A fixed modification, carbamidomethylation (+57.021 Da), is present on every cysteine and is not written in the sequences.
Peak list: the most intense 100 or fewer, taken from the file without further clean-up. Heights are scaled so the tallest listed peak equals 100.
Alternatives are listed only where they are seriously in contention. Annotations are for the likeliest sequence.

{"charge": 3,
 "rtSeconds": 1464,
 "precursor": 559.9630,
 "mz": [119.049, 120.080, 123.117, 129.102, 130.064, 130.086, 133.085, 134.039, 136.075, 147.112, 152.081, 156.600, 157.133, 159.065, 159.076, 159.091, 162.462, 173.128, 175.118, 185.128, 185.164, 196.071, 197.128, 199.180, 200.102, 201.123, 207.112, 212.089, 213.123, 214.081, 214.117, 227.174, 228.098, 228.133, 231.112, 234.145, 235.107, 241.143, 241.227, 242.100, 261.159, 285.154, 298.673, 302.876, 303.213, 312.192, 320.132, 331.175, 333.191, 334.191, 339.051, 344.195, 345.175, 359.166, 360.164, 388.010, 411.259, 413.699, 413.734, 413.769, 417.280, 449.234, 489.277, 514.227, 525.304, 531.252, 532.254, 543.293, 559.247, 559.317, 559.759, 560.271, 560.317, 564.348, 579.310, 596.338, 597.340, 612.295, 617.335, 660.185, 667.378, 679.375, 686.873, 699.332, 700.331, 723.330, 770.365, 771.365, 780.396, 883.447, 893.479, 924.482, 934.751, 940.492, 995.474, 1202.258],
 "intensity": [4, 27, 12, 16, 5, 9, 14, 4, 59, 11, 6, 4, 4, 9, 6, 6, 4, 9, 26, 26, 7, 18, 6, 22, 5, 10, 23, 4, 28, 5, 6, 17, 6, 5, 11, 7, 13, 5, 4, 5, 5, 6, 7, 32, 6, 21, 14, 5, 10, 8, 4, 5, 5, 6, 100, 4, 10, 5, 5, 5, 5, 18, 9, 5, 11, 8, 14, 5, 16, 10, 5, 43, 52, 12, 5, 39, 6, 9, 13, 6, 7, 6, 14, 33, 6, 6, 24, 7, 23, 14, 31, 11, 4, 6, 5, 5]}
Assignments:
| m/z | ion |
|---|---|
| 147.112 | y1 |
| 234.145 | y2 |
| 449.234 | y4 |
| 612.295 | y5 |
| 699.332 | y6 |
| 770.365 | y7 |
| 883.447 | y8 |
| 213.123 | b2 |
| 312.192 | b3 |
| 411.259 | b4 |
| 525.304 | b5 |
| 596.338 | b6 |
| 667.378 | b7 |
| 129.102 | y1-H2O |
| 130.086 | y1-NH3 |
| 344.195 | y3-H2O |
| 345.175 | y3-NH3 |
| 579.310 | b6-NH3 |
| 185.128 | a2 |
| 285.154 | internal VNA |
| 136.075 | imm. Y |
| 597.340 | b6 13C |
| 700.331 | y6 13C |
| 771.365 | y7 13C |
Top hit: [Acetyl]-AVVVNAAQLASYSQSK - 0.85; anything else - 0.15
PTMs: acetylation on the N-terminus
Formula: C73H120N20O25
Error: -3.7 ppm
Backbone bonds with an ion: 13 of 15
Protein match: Mitochondrial 2-oxoglutarate/malate carrier protein (Slc25a11, Q9CR62)
Residues: 191-206
Protein's organism: Mus musculus
Residues the ladder does not order: A1-V2, S13-Q14

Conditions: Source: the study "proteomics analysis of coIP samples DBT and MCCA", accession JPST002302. The biological source of the sample is Mus musculus. Recorded for this sample: treatment: anti-MCCA antibody pull-down. Enzyme used for proteolysis: trypsin. Instrument and fragmentation method: Q Exactive, HCD.